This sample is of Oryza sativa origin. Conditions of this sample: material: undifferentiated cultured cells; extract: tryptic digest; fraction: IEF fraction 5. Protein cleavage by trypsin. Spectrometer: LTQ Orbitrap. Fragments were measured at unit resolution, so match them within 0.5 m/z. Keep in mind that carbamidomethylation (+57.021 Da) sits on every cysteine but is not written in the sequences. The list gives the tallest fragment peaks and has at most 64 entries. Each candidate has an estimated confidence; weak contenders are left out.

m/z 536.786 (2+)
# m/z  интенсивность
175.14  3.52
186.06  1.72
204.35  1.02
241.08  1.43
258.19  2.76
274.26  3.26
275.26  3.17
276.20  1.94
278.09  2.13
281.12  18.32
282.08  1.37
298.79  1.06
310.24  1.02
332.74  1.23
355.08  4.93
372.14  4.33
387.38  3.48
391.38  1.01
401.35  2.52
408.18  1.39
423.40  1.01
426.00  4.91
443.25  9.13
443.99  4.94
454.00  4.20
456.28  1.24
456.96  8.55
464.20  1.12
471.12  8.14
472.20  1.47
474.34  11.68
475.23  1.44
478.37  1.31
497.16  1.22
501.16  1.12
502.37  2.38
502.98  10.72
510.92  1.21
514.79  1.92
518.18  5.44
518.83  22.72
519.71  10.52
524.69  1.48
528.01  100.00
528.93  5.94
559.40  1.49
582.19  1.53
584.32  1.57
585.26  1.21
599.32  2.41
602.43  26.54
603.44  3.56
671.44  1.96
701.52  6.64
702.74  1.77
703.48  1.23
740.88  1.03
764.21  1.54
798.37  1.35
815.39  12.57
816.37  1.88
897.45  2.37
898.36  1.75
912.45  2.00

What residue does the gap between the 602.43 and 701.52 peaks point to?
The gap comes to 99.09. The residue that fits is valine (V), residue mass 99.07.

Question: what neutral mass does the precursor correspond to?
1071.557 Da, where the mass equals 2 times (m/z − 1.00728).

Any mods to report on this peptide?
No, none to report.

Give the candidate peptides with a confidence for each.
CPNVQSIVR (0.99)

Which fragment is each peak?
p-H2O++ 528.01, y5 602.43, y7 815.39, y4 474.34, a4 443.25, y8++ 456.96, b4 471.12, y6 701.52, b3-NH3 355.08, b3 372.14, y5 isotope 603.44, y1 175.14, y3 387.38, y2 274.26, b2 258.19, b5 599.32, y7 isotope 816.37, b4 isotope 472.20, y4 isotope 475.23

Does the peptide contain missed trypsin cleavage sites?
Missed sites: 0.